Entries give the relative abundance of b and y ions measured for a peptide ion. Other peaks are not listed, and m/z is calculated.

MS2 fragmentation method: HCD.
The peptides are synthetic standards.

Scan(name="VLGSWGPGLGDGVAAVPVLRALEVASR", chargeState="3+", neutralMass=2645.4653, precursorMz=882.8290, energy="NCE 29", mz=[175.119,213.160,270.181,357.213,432.257,543.293,600.314,605.867,690.920,726.438,754.388,775.972,804.483,861.997,867.472,890.507,924.494,947.049,975.560,1024.087,1039.521,1043.594,1052.597,1145.637,1189.153,1195.611,1217.664,1436.753], intensity=[1,13,6,10,3,9,8,12,4,14,2,2,30,10,6,78,1,9,8,91,1,3,100,17,3,1,16,1], assignment=["y1","b2","b3","b4","y4","b5","b6","y11^2+","y13^2+","y14^2+","b8","y15^2+","y16^2+","y17^2+","b9","y18^2+","b10","y19^2+","y20^2+","y21^2+","b11","b22^2+","y22^2+","y23^2+","y24^2+","b13","y25^2+","b16"])

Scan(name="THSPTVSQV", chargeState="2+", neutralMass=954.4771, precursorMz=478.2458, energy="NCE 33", mz=[118.086,239.114,246.145,312.161,326.146,333.177,355.677,423.199,524.246,623.315,710.347,838.405], intensity=[54,89,18,7,100,16,8,7,67,55,11,15], assignment=["y1","b2","y2","b6^2+","b3","y3","b7^2+","b4","b5","b6","b7","b8"])

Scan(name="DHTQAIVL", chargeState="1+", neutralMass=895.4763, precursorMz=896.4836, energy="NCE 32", mz=[231.170,253.093,354.141,482.199,543.350,553.237,666.321,765.389], intensity=[1,47,28,33,1,100,51,14], assignment=["y2","b2","b3","b4","y5","b5","b6","b7"])

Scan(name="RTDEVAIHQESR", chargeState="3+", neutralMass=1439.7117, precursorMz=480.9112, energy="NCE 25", mz=[175.119,251.616,258.156,260.130,262.151,301.151,328.659,336.669,373.183,385.201,391.194,393.211,420.720,461.741,470.254,502.226,519.252,525.770,534.775,590.291,592.289,601.294,633.807,642.813,656.311,672.331,769.395,785.415,840.432,922.474], intensity=[4,1,1,1,36,3,100,10,11,23,19,2,13,50,31,31,81,23,9,43,2,23,6,7,68,63,10,62,5,3], assignment=["y1","b4^2+","b2","y4^2+","y2","b5^2+","y5^2+","b6^2+","b3","y6^2+","y3","b7^2+","y7^2+","b8^2+","y8^2+","b4","y4","b9^2+","y9^2+","b10^2+","y10^2+","b5","b11^2+","y11^2+","y5","b6","y6","b7","y7","b8"])

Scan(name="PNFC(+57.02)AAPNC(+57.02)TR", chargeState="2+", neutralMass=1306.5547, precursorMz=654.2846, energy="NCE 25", mz=[175.119,212.103,276.167,324.150,359.171,359.669,436.197,475.203,519.202,548.737,550.240,590.239,605.758,647.293,661.276,718.330,758.329,789.367,872.372,949.398,1096.466,1133.450,1210.509], intensity=[3,52,2,1,26,1,2,3,12,5,3,13,4,100,23,44,1,43,1,39,44,1,10], assignment=["y1","b2","y2","y5^2+","b3","y6^2+","y3","y8^2+","b4","y9^2+","y4","b5","y10^2+","y5","b6","y6","b7","y7","b8","y8","y9","b10","y10"])

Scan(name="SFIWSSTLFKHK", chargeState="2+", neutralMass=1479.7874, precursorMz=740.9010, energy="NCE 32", mz=[147.113,235.108,284.172,348.192,412.267,430.753,474.269,534.271,559.335,567.309,621.303,623.851,672.419,697.385,773.467,860.499,947.531,1133.610,1197.630,1246.694], intensity=[10,100,28,31,13,2,3,12,16,14,3,11,6,4,10,24,70,74,2,13], assignment=["y1","b2","y2","b3","y3","y7^2+","y8^2+","b4","y4","y9^2+","b5","y10^2+","y5","y11^2+","y6","y7","y8","y9","b10","y10"])

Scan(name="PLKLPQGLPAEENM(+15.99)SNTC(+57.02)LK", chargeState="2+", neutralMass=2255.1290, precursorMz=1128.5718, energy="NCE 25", mz=[147.113,211.144,339.239,420.228,452.323,521.275,635.318,677.434,722.350,734.456,847.540,902.914,959.456,983.428,998.977,1015.630,1023.503,1055.519,1080.045,1112.471,1144.672,1241.514,1273.715,1312.551,1387.758,1409.604,1522.688,1579.709,1621.825,1804.820,1917.904], intensity=[1,6,36,6,100,4,2,9,3,9,68,47,19,9,5,4,16,10,4,7,7,5,6,3,4,78,4,12,3,80,8], assignment=["y1","b2","b3","y3","b4","y4","y5","b6","y6","b7","b8","y16^2+","y17^2+","y8","b18^2+","b10","y18^2+","b19^2+","y19^2+","y9","b11","y10","b12","y11","b13","y12","y13","y14","b15","y16","y17"])

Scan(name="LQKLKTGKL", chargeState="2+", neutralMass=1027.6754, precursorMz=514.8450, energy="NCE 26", mz=[132.102,242.150,260.197,317.218,370.245,394.274,418.266,449.298,458.303,483.329,546.361,611.424,659.445,712.472,787.540,897.588,915.599], intensity=[24,57,3,3,4,17,10,74,46,10,16,4,36,3,100,2,6], assignment=["y1","b2","y2","y3","b3","y7^2+","y4","b8^2+","y8^2+","b4","y5","b5","y6","b6","y7","b8","y8"])

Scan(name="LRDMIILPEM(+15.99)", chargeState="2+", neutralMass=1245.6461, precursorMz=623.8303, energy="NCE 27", mz=[166.053,270.192,295.096,371.718,385.219,392.149,428.260,476.786,505.233,516.260,618.317,629.344,742.428,855.512,952.565,1081.607], intensity=[13,1,3,1,1,84,1,1,15,1,1,5,23,100,1,12], assignment=["y1","b2","y2","b6^2+","b3","y3","b7^2+","b8^2+","y4","b4","y5","b5","b6","b7","b8","b9"])

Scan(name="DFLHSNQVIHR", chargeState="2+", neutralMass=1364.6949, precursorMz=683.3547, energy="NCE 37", mz=[175.119,263.103,312.178,376.187,425.262,495.765,513.246,524.330,552.307,600.278,625.841,652.389,766.432,842.379,853.464,941.448,990.523,1103.607], intensity=[61,27,19,3,15,47,10,8,6,6,4,13,29,5,100,4,43,5], assignment=["y1","b2","y2","b3","y3","y8^2+","b4","y4","y9^2+","b5","y10^2+","y5","y6","b7","y7","b8","y8","y9"])

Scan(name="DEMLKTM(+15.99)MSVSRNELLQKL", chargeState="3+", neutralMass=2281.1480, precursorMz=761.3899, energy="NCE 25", mz=[132.102,245.077,260.197,376.117,388.255,489.201,782.913,833.437,834.873,891.415,897.484,947.957,954.026,1011.987,1019.547], intensity=[11,39,65,50,14,17,15,64,26,53,49,56,20,100,14], assignment=["y1","b2","y2","b3","y3","b4","y13^2+","y14^2+","b14^2+","b15^2+","y15^2+","b16^2+","y16^2+","b17^2+","y17^2+"])

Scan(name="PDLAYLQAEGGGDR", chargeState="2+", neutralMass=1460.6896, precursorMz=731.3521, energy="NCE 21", mz=[175.119,213.087,326.171,347.167,397.208,404.189,461.210,560.271,590.253,625.312,661.290,673.356,789.349,801.414,872.451,902.433,1001.494,1065.496,1136.533,1249.617], intensity=[11,38,50,6,71,7,41,57,34,14,68,46,92,30,15,100,18,66,33,16], assignment=["y1","b2","b3","y3","b4","y4","y5","b5","y6","y12^2+","y7","b6","y8","b7","b8","y9","b9","y10","y11","y12"])

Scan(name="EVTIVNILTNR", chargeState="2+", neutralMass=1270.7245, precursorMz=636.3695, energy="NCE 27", mz=[175.119,229.118,289.162,330.166,390.210,415.248,443.250,471.790,503.294,522.314,542.318,571.848,616.378,656.361,730.421,769.445,829.489,882.529,942.573,1043.621,1142.689], intensity=[3,19,5,23,23,8,13,1,39,5,5,1,19,2,89,3,100,1,25,48,1], assignment=["y1","b2","y2","b3","y3","y7^2+","b4","y8^2+","y4","y9^2+","b5","y10^2+","y5","b6","y6","b7","y7","b8","y8","y9","y10"])